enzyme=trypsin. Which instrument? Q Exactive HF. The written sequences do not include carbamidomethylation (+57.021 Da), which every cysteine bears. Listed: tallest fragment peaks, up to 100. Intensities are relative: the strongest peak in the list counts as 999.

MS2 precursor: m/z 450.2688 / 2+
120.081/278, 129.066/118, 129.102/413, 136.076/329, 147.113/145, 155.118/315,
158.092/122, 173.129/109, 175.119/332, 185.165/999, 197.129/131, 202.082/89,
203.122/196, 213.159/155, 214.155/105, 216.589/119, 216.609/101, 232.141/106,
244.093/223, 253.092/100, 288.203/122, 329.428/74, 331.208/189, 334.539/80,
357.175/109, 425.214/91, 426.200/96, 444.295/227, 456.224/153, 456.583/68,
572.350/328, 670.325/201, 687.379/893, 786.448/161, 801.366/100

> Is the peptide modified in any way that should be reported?
The answer is no.

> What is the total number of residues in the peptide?
The peptide has 8 residues.

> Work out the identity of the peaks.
{"175.119": "y1 +R", "232.141": "y2 +G", "331.208": "y3 +V", "444.295": "y4 +I", "572.350": "y5 +Q", "687.379": "y6 +D", "786.448": "y7 +V", "213.159": "b2 +LV", "158.092": "y1-17", "185.165": "a2", "244.093": "internal DQ", "357.175": "internal DQI"}

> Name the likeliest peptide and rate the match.
LVDQIVGR
Conf.: very strong

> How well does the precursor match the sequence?
From the calculated m/z, 450.2691, an error of -0.6 ppm follows.

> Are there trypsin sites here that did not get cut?
No, none.